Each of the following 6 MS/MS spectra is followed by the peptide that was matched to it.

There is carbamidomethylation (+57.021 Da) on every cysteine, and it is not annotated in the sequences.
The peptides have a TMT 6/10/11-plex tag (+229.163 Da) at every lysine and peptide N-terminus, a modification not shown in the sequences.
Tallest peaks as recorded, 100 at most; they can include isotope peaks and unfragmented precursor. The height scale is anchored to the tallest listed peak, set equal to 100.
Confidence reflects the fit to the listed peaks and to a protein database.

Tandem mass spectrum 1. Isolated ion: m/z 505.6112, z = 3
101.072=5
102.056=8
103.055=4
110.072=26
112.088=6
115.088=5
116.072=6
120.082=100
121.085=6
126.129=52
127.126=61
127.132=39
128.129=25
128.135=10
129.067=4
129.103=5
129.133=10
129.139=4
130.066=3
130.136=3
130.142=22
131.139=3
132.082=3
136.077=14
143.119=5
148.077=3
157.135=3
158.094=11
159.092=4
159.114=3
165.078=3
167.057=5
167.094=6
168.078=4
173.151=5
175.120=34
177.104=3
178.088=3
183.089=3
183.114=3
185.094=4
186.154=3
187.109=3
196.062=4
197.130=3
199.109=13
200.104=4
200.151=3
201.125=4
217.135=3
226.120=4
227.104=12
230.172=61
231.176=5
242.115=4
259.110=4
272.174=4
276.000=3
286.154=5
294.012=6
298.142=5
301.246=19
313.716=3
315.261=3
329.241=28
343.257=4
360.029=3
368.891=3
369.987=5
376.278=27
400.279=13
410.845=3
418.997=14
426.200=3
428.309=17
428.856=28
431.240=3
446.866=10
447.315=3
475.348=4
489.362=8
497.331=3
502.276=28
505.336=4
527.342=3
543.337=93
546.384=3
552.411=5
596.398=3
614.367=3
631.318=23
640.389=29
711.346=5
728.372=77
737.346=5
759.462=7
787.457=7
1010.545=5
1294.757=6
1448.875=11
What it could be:
- VVDPFPEAQQR (0.99)
Ion assignments: 101.072 [Imm-Q], 102.056 [Imm-E], 112.088 [Imm-R-NH3], 120.082 [Imm-F], 121.085 [Imm-F+i], 126.129 [tag reporter], 127.126 [tag reporter], 127.132 [tag reporter], 128.129 [tag reporter], 128.135 [tag reporter], 129.133 [tag reporter], 129.139 [tag reporter], 130.136 [tag reporter], 130.142 [tag reporter], 131.139 [tag reporter], 158.094 [y1-NH3], 175.120 [y1], 199.109 [internal PE-CO], 200.104 [internal AQ], 227.104 [internal PE], 230.172 [cleaved tag], 231.176 [cleaved tag+i], 286.154 [y2-NH3], 298.142 [internal PEA], 301.246 [a1], 329.241 [b1], 426.200 [internal PEAQ], 428.309 [b2], 431.240 [y3], 502.276 [y4], 543.337 [b3], 631.318 [y5], 640.389 [b4], 711.346 [y6-NH3], 728.372 [y6], 759.462 [a5], 787.457 [b5]

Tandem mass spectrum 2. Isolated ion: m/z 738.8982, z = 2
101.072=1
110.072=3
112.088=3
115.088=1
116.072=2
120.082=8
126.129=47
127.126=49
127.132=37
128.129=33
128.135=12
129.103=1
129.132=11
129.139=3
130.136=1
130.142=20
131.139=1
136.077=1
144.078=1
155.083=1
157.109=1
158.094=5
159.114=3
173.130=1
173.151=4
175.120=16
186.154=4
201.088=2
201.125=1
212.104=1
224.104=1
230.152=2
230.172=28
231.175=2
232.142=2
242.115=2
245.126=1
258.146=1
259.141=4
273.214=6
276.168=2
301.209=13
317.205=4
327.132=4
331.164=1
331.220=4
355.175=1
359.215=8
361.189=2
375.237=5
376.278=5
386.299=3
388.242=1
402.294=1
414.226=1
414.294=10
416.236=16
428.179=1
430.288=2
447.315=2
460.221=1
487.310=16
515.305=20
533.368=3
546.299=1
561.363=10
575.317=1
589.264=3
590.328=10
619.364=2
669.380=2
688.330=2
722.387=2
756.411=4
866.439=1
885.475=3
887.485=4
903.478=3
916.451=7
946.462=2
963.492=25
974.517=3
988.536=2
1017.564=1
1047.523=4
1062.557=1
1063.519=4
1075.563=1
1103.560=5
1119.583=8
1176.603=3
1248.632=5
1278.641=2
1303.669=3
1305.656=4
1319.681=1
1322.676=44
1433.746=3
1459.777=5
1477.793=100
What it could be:
- ALFPNDTVQSR (0.90)
Ion assignments: 101.072 [Imm-Q], 112.088 [Imm-R-NH3], 120.082 [Imm-F], 126.129 [tag reporter], 127.126 [tag reporter], 127.132 [tag reporter], 128.129 [tag reporter], 128.135 [tag reporter], 129.132 [tag reporter], 129.139 [tag reporter], 130.136 [tag reporter], 130.142 [tag reporter], 131.139 [tag reporter], 157.109 [y1-H2O], 158.094 [y1-NH3], 175.120 [y1], 230.172 [cleaved tag], 231.175 [cleaved tag+i], 245.126 [y2-NH3], 273.214 [a1], 301.209 [b1], 327.132 [internal PND], 386.299 [a2], 414.294 [b2], 428.179 [internal PNDT], 533.368 [a3], 561.363 [b3], 590.328 [y5], 688.330 [y6-NH3], 887.485 [b6], 916.451 [y8], 988.536 [b7], 1063.519 [y9], 1176.603 [y10]

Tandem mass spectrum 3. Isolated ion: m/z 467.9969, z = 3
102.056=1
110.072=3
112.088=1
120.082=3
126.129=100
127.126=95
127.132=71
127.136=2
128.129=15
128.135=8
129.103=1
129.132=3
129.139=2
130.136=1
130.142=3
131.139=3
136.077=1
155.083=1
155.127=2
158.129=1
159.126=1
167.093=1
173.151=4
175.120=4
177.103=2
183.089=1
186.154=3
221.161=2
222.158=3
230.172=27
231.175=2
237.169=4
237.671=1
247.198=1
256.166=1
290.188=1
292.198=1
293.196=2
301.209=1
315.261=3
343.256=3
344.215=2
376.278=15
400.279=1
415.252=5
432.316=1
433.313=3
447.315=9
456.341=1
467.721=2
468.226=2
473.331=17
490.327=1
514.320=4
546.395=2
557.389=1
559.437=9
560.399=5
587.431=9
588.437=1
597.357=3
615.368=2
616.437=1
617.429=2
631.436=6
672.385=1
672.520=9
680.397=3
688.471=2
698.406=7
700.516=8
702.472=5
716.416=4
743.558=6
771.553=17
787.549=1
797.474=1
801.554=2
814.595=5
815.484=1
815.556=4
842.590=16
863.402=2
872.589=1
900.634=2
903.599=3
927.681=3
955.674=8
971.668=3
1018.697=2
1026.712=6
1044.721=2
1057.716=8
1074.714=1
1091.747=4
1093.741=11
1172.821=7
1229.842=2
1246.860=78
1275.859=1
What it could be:
- KLAALAK (0.99)
Ion assignments: 126.129 [tag reporter], 127.126 [tag reporter], 127.132 [tag reporter], 127.136 [tag reporter], 128.129 [tag reporter], 128.135 [tag reporter], 129.132 [tag reporter], 129.139 [tag reporter], 130.136 [tag reporter], 130.142 [tag reporter], 131.139 [tag reporter], 230.172 [cleaved tag], 231.175 [cleaved tag+i], 256.166 [internal LAA], 376.278 [y1], 447.315 [y2], 559.437 [a1], 560.399 [y3], 587.431 [b1], 588.437 [b1+i], 631.436 [y4], 672.520 [a2], 700.516 [b2], 702.472 [y5], 743.558 [a3], 771.553 [b3], 814.595 [a4], 815.556 [y6], 842.590 [b4], 927.681 [a5], 955.674 [b5], 1026.712 [b6]

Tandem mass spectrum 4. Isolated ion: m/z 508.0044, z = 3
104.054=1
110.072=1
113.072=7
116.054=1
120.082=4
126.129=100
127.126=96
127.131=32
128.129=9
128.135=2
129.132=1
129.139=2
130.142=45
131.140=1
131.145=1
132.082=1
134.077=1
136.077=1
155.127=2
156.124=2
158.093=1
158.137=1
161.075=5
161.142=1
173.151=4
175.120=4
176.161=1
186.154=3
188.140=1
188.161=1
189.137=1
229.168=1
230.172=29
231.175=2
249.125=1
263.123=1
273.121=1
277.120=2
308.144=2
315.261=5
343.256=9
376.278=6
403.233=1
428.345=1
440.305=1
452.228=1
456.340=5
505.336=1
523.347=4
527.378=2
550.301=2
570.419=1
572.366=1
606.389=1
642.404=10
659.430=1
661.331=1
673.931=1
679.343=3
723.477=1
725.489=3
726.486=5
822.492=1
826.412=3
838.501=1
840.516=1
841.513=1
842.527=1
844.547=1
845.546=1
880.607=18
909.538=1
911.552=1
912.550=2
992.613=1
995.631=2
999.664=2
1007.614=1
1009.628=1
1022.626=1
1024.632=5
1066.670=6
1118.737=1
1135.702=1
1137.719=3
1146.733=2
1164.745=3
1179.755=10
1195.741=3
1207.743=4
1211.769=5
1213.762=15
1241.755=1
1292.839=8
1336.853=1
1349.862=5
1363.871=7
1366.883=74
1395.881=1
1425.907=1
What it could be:
- LLADKFK (0.99)
Ion assignments: 120.082 [Imm-F], 126.129 [tag reporter], 127.126 [tag reporter], 127.131 [tag reporter], 128.129 [tag reporter], 128.135 [tag reporter], 129.132 [tag reporter], 129.139 [tag reporter], 130.142 [tag reporter], 131.140 [tag reporter], 131.145 [tag reporter], 230.172 [cleaved tag], 231.175 [cleaved tag+i], 315.261 [a1], 343.256 [b1], 376.278 [y1], 428.345 [a2], 456.340 [b2], 505.336 [y2-H2O], 523.347 [y2], 527.378 [b3], 642.404 [b4], 880.607 [y3], 995.631 [y4], 999.664 [b5], 1066.670 [y5], 1118.737 [a6], 1146.733 [b6], 1179.755 [y6]

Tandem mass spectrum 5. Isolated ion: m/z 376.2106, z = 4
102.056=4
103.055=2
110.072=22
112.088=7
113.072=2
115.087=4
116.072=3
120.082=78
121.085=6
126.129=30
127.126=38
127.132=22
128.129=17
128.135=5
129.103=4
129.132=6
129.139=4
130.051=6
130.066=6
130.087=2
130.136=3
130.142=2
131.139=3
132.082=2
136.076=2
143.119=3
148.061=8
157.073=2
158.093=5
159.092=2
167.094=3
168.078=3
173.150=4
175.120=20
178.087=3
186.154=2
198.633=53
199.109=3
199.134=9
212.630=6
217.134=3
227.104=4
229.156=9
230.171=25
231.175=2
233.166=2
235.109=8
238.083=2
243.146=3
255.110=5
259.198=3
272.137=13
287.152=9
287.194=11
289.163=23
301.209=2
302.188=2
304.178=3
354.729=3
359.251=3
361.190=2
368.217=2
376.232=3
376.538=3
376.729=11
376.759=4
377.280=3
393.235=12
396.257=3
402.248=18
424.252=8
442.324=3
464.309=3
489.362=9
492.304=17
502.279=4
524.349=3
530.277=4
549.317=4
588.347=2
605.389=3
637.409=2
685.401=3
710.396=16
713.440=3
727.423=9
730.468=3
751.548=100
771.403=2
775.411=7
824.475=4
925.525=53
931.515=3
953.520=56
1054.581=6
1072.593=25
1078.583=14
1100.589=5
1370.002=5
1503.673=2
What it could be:
- GHFRPEFLNR (0.99)
Ion assignments: 102.056 [Imm-E], 110.072 [Imm-H], 112.088 [Imm-R-NH3], 120.082 [Imm-F], 121.085 [Imm-F+i], 126.129 [tag reporter], 127.126 [tag reporter], 127.132 [tag reporter], 128.129 [tag reporter], 128.135 [tag reporter], 129.132 [tag reporter], 129.139 [tag reporter], 130.136 [tag reporter], 130.142 [tag reporter], 131.139 [tag reporter], 158.093 [y1-NH3], 175.120 [y1], 199.109 [internal PE-CO], 212.630 [b2²⁺], 227.104 [internal PE], 230.171 [cleaved tag], 231.175 [cleaved tag+i], 243.146 [b4³⁺], 259.198 [a1], 272.137 [y2-NH3], 287.194 [b1], 289.163 [y2], 304.178 [internal FR], 396.257 [a2], 402.248 [y3], 424.252 [b2], 530.277 [internal FRPE], 549.317 [y4], 710.396 [b4-NH3], 727.423 [b4], 775.411 [y6], 824.475 [b5], 925.525 [a6], 931.515 [y7], 953.520 [b6], 1072.593 [a7], 1078.583 [y8], 1100.589 [b7]

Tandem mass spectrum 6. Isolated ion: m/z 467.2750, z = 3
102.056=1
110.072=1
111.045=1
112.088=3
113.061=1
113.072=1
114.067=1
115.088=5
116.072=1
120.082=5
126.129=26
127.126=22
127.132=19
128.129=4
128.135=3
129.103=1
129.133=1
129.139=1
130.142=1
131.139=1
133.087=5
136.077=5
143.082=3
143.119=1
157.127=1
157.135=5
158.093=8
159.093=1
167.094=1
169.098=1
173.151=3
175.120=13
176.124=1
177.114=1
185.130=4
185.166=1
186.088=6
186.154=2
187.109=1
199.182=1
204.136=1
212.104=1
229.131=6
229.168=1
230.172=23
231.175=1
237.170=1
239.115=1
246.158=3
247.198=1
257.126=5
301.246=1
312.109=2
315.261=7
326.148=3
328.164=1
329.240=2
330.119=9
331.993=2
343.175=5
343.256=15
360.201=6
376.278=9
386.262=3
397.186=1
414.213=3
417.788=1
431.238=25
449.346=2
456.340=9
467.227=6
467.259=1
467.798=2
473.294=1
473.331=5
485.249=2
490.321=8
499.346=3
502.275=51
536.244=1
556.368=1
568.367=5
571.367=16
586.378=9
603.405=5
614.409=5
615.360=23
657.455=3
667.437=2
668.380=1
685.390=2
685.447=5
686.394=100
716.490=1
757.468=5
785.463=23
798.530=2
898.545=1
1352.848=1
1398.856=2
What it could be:
- IIDDVLAANAR (0.99)
Ion assignments: 112.088 [Imm-R-NH3], 115.088 [internal AA-CO], 126.129 [tag reporter], 127.126 [tag reporter], 127.132 [tag reporter], 128.129 [tag reporter], 128.135 [tag reporter], 129.133 [tag reporter], 129.139 [tag reporter], 130.142 [tag reporter], 131.139 [tag reporter], 143.082 [internal AA], 157.135 [internal LA-CO], 158.093 [y1-NH3], 175.120 [y1], 176.124 [y1+i], 185.130 [internal LA], 186.088 [internal AN], 229.131 [y2-NH3], 230.172 [cleaved tag], 231.175 [cleaved tag+i], 246.158 [y2], 257.126 [internal AAN], 315.261 [a1], 328.164 [internal AANA], 343.175 [y3-NH3], 343.256 [b1], 360.201 [y3], 414.213 [y4-NH3], 431.238 [y4], 456.340 [b2], 485.249 [y5-NH3], 502.275 [y5], 571.367 [b3], 615.360 [y6], 668.380 [b4-H2O], 686.394 [b4], 757.468 [a5], 785.463 [b5], 898.545 [b6]

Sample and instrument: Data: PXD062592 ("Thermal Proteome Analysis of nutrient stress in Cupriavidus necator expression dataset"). The sample comes from Cupriavidus necator H16. The digesting enzyme was trypsin. Analysis was carried out on Q Exactive. Processing: isotope clusters collapsed and converted to charge 1; other peaks left as measured.